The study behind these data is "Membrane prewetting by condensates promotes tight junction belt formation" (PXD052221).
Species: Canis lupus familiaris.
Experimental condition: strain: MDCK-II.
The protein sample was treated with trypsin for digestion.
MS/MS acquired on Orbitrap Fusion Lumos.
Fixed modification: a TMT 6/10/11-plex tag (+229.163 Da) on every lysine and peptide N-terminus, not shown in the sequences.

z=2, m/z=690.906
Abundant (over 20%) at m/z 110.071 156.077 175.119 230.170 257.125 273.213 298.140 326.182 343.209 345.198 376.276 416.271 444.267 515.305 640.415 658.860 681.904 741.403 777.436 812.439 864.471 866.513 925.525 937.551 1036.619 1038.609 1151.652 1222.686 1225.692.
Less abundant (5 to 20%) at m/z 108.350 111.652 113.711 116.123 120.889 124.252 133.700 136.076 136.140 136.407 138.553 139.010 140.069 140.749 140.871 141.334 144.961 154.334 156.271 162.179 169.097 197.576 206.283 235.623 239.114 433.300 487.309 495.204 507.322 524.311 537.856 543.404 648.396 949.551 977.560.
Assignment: DVAPEALLPAR
Estimated probability: 0.99
Elemental formula: C59[13C]4H106N15[15N]O18
Theoretical neutral mass: 1379.7976 Da
Matched intensity: 58%
Identified fragments:
m/z 175.119: y1+
m/z 343.209: y3+
m/z 640.415: y6+
m/z 866.513: y8+
m/z 937.551: y9+
m/z 1036.619: y10+
m/z 345.198: b1+
m/z 444.267: b2+
m/z 515.305: b3+
m/z 741.403: b5+
m/z 812.439: b6+
m/z 925.525: b7+
m/z 1038.609: b8+
m/z 326.182: y3-NH3+
m/z 416.271: a2+
m/z 487.309: a3+
m/z 681.904: prec-H2O++
m/z 169.097: int. AP
m/z 298.140: int. APE
m/z 524.311: int. PEALL
m/z 230.170: tag ion